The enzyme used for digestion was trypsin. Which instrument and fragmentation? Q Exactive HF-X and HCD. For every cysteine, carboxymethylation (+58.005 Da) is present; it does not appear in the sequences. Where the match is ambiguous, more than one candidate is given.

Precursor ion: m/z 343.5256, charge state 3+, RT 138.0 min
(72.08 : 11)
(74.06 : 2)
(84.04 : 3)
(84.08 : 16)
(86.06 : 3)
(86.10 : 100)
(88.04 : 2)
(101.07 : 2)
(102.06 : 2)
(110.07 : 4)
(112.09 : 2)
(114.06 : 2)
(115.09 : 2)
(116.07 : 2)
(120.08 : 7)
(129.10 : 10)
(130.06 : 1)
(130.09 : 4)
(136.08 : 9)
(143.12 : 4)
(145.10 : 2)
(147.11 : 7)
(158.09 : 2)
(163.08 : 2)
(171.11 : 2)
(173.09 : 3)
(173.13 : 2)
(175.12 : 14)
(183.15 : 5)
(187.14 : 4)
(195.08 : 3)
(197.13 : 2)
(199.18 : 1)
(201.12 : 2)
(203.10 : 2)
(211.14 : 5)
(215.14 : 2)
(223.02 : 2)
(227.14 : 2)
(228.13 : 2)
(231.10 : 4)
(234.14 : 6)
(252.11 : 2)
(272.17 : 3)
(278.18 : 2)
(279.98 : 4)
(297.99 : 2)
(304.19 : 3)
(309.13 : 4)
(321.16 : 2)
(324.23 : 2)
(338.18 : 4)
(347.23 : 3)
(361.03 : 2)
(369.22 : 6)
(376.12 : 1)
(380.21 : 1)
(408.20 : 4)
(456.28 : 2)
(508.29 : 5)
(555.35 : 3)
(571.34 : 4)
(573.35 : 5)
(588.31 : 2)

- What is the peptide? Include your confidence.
    NHGVLGLYR (99%)

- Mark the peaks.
  imm L/I 86.10
y(1) 175.12
imm V 72.08
imm Y 136.08
y(4) 508.29
imm H 110.07
b(4) 408.20
y(2) 338.18
b(3) 309.13
internal LG-CO 143.12
y(1)-NH3 158.09
b(2) 252.11
y(2)-NH3 321.16
imm R-NH3 112.09
internal LG 171.11
a(4) 380.21

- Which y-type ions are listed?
  y1, y2 and y4.

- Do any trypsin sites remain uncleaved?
  Missed cleavages: none.

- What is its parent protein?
  Tricarboxylate transport protein, mitochondrial (SLC25A1, U3EX65, Callithrix jacchus), residues 77 to 85 (shared; other genes: 1).

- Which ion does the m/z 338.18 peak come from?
  That peak, m/z 338.18, is y(2): the last 2 residues (YR), charge 1+.